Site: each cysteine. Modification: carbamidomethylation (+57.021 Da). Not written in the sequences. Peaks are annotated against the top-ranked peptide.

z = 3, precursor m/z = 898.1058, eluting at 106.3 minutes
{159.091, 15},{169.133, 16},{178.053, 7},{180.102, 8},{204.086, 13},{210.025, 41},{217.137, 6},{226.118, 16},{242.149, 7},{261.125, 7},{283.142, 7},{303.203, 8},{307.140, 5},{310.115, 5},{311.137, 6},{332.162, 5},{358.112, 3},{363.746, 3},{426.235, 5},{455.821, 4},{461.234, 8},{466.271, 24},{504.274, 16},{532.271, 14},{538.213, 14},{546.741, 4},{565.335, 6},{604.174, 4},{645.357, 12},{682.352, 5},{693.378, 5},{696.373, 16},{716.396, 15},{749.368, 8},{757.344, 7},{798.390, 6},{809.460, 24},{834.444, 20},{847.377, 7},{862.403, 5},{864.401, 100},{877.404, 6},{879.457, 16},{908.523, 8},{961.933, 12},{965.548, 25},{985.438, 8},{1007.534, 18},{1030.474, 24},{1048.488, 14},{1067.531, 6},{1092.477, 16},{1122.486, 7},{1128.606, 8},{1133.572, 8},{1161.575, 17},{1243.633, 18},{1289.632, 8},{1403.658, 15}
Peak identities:
242.15 int. LQ
303.20 y3
426.24 int. PSLQ
466.27 y4
565.34 y5
696.37 y6
749.37 b6
809.46 y7
847.38 b7-NH3
864.40 b7
908.52 y8
965.55 y9
1030.47 b9-H2O
1048.49 b9
1128.61 y10
1133.57 a10
1161.58 b10
1243.63 y11
1289.63 b11
1403.66 y12
ID: RFLTCADPSLQCDYGVIMVYGVK (confidence 0.99)
Molecular formula: C119H186N30O35S3 | Theoretical neutral mass: 2691.2859 Da | Error: +3.6 ppm | Matched intensity: 47% | Backbone bonds with an ion: 14 of 22 | Neutral mass: 2691.296 Da | Order not shown by the fragments: R1-A6, P8-S9, G21-K23

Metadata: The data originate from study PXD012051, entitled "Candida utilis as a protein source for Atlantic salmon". The sample was taken from Salmo salar. Recorded for this sample: material: blood plasma. The protease here was trypsin. Mass spectrometer used: Q Exactive.